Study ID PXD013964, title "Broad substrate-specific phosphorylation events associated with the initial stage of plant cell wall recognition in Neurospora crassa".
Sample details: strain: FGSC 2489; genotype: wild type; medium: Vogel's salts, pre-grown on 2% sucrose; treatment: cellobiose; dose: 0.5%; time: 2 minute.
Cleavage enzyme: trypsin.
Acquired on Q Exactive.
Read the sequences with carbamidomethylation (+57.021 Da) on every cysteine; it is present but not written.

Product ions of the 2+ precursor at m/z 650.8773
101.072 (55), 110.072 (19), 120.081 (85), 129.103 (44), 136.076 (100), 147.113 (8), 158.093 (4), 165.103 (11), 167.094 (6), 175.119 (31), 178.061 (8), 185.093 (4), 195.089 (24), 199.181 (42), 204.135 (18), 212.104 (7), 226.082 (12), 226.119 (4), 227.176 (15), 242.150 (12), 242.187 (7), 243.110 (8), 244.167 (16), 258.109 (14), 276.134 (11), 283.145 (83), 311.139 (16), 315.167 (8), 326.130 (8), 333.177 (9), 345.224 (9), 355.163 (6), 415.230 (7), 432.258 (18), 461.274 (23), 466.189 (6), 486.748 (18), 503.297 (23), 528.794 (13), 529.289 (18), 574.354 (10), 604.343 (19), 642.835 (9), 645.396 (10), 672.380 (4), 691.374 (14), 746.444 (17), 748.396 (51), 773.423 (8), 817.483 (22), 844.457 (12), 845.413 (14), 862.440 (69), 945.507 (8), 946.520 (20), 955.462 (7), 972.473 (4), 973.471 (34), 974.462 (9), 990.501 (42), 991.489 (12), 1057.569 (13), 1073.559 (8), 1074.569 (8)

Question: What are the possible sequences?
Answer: LLQEATAIKEGK
Estimated confidence: secure

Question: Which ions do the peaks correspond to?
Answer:
101.072 → immonium Q
129.103 → y1-H2O
147.113 → y1
199.181 → a2
204.135 → y2
227.176 → b2
315.167 → y3-H2O
333.177 → y3
461.274 → y4
528.794 → y10-H2O²⁺
529.289 → y10-NH3²⁺
574.354 → y5
645.396 → y6
746.444 → y7
817.483 → y8
946.520 → y9
1057.569 → y10-NH3
1074.569 → y10

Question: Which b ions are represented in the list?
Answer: b2.